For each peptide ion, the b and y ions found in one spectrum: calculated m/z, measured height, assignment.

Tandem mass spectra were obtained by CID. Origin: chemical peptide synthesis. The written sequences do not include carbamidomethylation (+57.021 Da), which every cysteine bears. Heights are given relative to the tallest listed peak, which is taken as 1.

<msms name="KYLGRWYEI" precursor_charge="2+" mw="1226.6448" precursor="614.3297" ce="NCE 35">
<mz>261.145 292.166 405.250 412.208 424.208 484.261 548.782 550.282 618.372 766.388 804.452 823.410 936.494 967.515 1096.557 1099.557</mz>
<rel_int>0.01 0.06 0.05 0.18 0.03 0.17 1.00 0.17 0.01 0.01 0.04 0.23 0.58 0.17 0.03 0.69</rel_int>
<ann>"y2" "b2" "b3" "y6^2" "y3" "b7^2" "b8^2" "y8^2" "b5" "y5" "b6" "y6" "y7" "b7" "b8" "y8"</ann>
</msms>

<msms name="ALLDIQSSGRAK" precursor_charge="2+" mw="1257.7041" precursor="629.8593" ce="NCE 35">
<mz>185.128 218.150 298.213 303.172 367.201 374.251 413.239 423.743 431.272 481.257 518.305 521.288 526.324 537.799 594.341 605.337 654.382 733.395 741.414 828.446 846.479 885.468 961.506 1041.569 1074.590 1112.606 1187.674</mz>
<rel_int>0.07 0.03 0.08 0.02 0.07 0.03 0.52 0.28 0.15 0.40 0.30 0.03 0.16 0.95 0.18 0.92 0.05 1.00 0.04 0.04 0.52 0.01 0.42 0.09 0.17 0.10 0.01</rel_int>
<ann>"b2" "y2" "b3" "y6^2" "y7^2" "y3" "b4" "y8^2" "y4" "y9^2" "y5" "b10^2" "b5" "y10^2" "y11^2" "y6" "b6" "y7" "b7" "b8" "y8" "b9" "y9" "b10" "y10" "b11" "y11"</ann>
</msms>

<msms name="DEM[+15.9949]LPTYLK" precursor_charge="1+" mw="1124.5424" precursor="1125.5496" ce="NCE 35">
<mz>392.112 423.260 505.196 524.308 602.249 621.361 703.297 734.445 866.360 881.480 979.444 1010.523</mz>
<rel_int>0.07 0.07 0.05 0.01 0.02 1.00 0.04 0.17 0.27 0.22 0.32 0.49</rel_int>
<ann>"b3" "y3" "b4" "y4" "b5" "y5" "b6" "y6" "b7" "y7" "b8" "y8"</ann>
</msms>

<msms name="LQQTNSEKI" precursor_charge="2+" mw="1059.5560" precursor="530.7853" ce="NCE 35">
<mz>242.150 260.197 346.185 370.208 389.239 410.214 465.238 471.256 474.243 476.271 585.299 590.314 672.331 691.362 801.374 819.421 929.469 947.479</mz>
<rel_int>0.39 0.07 0.01 0.09 0.02 0.02 0.18 0.05 0.17 0.08 0.04 0.08 0.02 0.25 0.22 1.00 0.06 0.02</rel_int>
<ann>"b2" "y2" "y6^2" "b3" "y3" "y7^2" "b8^2" "b4" "y8^2" "y4" "b5" "y5" "b6" "y6" "b7" "y7" "b8" "y8"</ann>
</msms>

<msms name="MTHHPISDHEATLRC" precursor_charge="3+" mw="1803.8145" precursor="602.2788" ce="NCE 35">
<mz>179.048 233.095 275.144 335.150 370.154 443.714 448.234 460.208 501.227 507.213 528.738 544.743 549.281 620.318 649.812 679.301 718.341 749.361 786.870 804.382 813.894 837.394 886.420 919.409 1001.447 1088.479 1201.563 1298.616</mz>
<rel_int>0.06 0.03 0.10 0.11 0.11 0.31 0.11 0.08 0.08 0.29 0.27 0.34 0.73 0.48 1.00 0.06 0.92 0.22 0.19 0.04 0.09 0.03 0.12 0.08 0.01 0.01 0.02 0.01</rel_int>
<ann>"y1" "b2" "y4^2" "y2" "b3" "y7^2" "y3" "b8^2" "y8^2" "b4" "b9^2" "y9^2" "y4" "y5" "y11^2" "b12^2" "y12^2" "y6" "y13^2" "b7" "b14^2" "y14^2" "y7" "b8" "y8" "y9" "y10" "y11"</ann>
</msms>

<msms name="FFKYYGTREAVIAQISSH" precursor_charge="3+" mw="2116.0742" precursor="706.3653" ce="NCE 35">
<mz>222.116 243.109 286.145 295.144 321.664 330.141 378.206 403.697 423.239 443.225 454.221 463.259 532.272 571.283 586.302 596.793 605.831 632.311 642.321 656.354 681.846 684.865 738.388 749.366 755.405 766.397 773.906 806.387 837.936 847.928 854.473 894.478 911.976 925.510 937.994 981.510 985.510 1054.553 1063.536 1192.579 1263.616 1311.702 1362.684 1368.723 1475.768 1546.805 1674.864</mz>
<rel_int>0.01 0.03 0.01 0.04 0.01 0.06 0.01 0.01 0.03 0.07 0.01 0.01 0.04 0.08 0.17 0.07 0.04 0.12 0.27 0.08 0.32 0.17 0.23 0.07 0.20 0.53 0.16 0.02 0.22 1.00 0.06 0.15 0.66 0.06 0.13 0.09 0.04 0.04 0.01 0.01 0.01 0.01 0.03 0.01 0.02 0.01 0.01</rel_int>
<ann>"y4^2" "y2" "y5^2" "b2" "y6^2" "y3" "y7^2" "b6^2" "b3" "y4" "b7^2" "y9^2" "b8^2" "y5" "b4" "b9^2" "y11^2" "b10^2" "y6" "y12^2" "b11^2" "y13^2" "b12^2" "b5" "y7" "y14^2" "b13^2" "b6" "b14^2" "y15^2" "y8" "b15^2" "y16^2" "y9" "b16^2" "b17^2" "y17^2" "y10" "b8" "b9" "b10" "y12" "b11" "y13" "b12" "b13" "b14"</ann>
</msms>

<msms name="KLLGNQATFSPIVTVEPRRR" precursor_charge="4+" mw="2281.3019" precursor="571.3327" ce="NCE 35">
<mz>163.112 166.114 175.119 195.463 206.650 238.477 242.186 244.164 263.671 271.500 292.691 305.182 327.700 331.220 338.205 355.270 357.212 363.219 375.900 406.746 408.251 412.292 413.743 437.261 457.270 486.284 487.277 487.321 506.804 519.967 526.335 530.793 543.646 579.319 584.374 586.332 611.873 624.346 635.861 643.354 651.370 654.393 655.389 681.048 685.396 703.404 713.417 718.743 725.430 728.923 779.447 785.454 812.485 814.965 826.478 898.501 913.533 964.527 973.547 976.552 1012.601 1054.602 1060.579 1125.685 1222.738 1270.715</mz>
<rel_int>0.01 0.01 0.03 0.01 0.01 0.01 0.02 0.01 0.01 0.01 0.11 0.01 0.06 0.01 0.02 0.05 0.02 0.09 0.01 0.05 1.00 0.03 0.11 0.40 0.13 0.19 0.12 0.12 0.20 0.14 0.06 0.42 0.10 0.03 0.02 0.02 0.99 0.02 0.06 0.05 0.11 0.10 0.79 0.08 0.05 0.03 0.18 0.17 0.09 0.67 0.56 0.02 0.01 0.08 0.11 0.01 0.01 0.01 0.07 0.01 0.01 0.01 0.08 0.01 0.01 0.01</rel_int>
<ann>"y3^3" "y2^2" "y1" "y4^3" "b4^2" "y5^3" "b2" "y3^2" "b5^2" "y6^3" "y4^2" "y7^3" "b6^2" "y2" "y8^3" "b3" "y5^2" "b7^2" "y9^3" "y6^2" "y10^3" "b4" "b8^2" "y11^3" "y7^2" "y12^3" "b9^2" "y3" "y8^2" "y13^3" "b5" "b10^2" "y14^3" "b11^2" "y4" "y15^3" "y10^2" "y16^3" "b12^2" "y17^3" "b18^3" "b6" "y11^2" "y18^3" "b13^2" "b19^3" "y5" "y19^3" "b7" "y12^2" "y13^2" "b15^2" "y6" "y14^2" "b8" "b17^2" "y7" "y17^2" "b9" "b18^2" "y8" "b19^2" "b10" "y9" "y10" "b12"</ann>
</msms>

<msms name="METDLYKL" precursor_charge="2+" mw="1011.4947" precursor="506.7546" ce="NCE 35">
<mz>260.197 261.090 326.189 362.138 376.713 423.260 441.207 441.234 477.165 536.344 590.249 651.371 752.419 753.312 881.407 881.461</mz>
<rel_int>0.11 0.40 0.01 0.06 0.01 0.12 0.12 0.12 0.06 0.09 0.07 0.13 1.00 0.60 0.35 0.35</rel_int>
<ann>"y2" "b2" "y5^2" "b3" "y6^2" "y3" "b7^2" "y7^2" "b4" "y4" "b5" "y5" "y6" "b6" "b7" "y7"</ann>
</msms>

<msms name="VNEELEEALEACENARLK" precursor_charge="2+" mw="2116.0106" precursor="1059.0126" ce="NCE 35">
<mz>343.161 416.298 472.204 487.335 545.769 585.288 601.378 602.311 637.830 702.351 714.330 730.421 823.414 843.373 890.451 914.410 929.418 952.457 961.488 985.960 1009.478 1027.494 1090.531 1156.537 1203.615 1227.574 1274.652 1387.605 1403.695 1516.647 1532.737 1630.690 1645.821 1701.727 1774.864 1857.828 1903.907 1970.912</mz>
<rel_int>0.02 0.05 0.05 0.06 0.01 0.06 0.20 0.07 0.02 0.07 0.06 0.15 0.22 0.08 0.50 0.16 0.06 0.24 1.00 0.02 0.15 0.21 0.78 0.11 0.60 0.08 0.63 0.07 0.46 0.05 0.32 0.01 0.11 0.03 0.03 0.06 0.01 0.03</rel_int>
<ann>"b3" "y3" "b4" "y4" "y9^2" "b5" "y5" "y10^2" "y11^2" "y12^2" "b6" "y6" "y14^2" "b7" "y7" "b8" "b16^2" "y16^2" "y8" "b17^2" "y17^2" "b9" "y9" "b10" "y10" "b11" "y11" "b12" "y12" "b13" "y13" "b14" "y14" "b15" "y15" "b16" "y16" "b17"</ann>
</msms>